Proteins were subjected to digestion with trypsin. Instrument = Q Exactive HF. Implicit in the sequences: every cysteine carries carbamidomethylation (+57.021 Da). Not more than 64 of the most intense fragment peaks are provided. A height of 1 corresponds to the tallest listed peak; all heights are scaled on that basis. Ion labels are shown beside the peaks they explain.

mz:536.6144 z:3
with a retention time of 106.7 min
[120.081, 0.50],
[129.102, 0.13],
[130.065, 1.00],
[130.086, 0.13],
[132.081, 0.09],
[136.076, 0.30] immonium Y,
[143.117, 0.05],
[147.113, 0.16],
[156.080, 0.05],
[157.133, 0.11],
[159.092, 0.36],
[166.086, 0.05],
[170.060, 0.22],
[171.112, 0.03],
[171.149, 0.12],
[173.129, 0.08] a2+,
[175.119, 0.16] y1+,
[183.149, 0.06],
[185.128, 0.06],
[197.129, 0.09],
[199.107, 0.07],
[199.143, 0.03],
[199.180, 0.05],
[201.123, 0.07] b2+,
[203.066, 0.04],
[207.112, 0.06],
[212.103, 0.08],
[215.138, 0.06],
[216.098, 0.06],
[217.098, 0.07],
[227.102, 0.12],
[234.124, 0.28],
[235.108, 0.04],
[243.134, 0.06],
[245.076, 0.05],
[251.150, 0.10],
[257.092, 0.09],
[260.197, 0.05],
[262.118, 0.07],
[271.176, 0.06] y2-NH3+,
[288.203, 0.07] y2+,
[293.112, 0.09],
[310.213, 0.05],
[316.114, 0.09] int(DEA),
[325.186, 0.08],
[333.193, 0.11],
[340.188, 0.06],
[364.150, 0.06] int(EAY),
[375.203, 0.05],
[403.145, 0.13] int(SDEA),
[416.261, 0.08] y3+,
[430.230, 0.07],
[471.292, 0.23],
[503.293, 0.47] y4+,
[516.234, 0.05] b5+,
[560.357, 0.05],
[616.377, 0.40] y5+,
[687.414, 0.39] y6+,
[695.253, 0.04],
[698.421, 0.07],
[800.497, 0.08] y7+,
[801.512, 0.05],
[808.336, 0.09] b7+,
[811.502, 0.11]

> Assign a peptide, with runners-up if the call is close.
- LSDEAYEIALSQIR (99%)

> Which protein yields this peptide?
AAA+ ATPase domain-containing protein (LOC100800550, A0A0R0I7T2), residues 632 to 645 (other genes whose proteins hold it: 1).

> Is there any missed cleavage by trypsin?
Missed cleavages: none.

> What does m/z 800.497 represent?
Ion: y7+. m/z: 800.497. Corresponds to the last 7 residues (IALSQIR), charge 1+.

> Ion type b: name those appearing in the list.
b2, b5 and b7.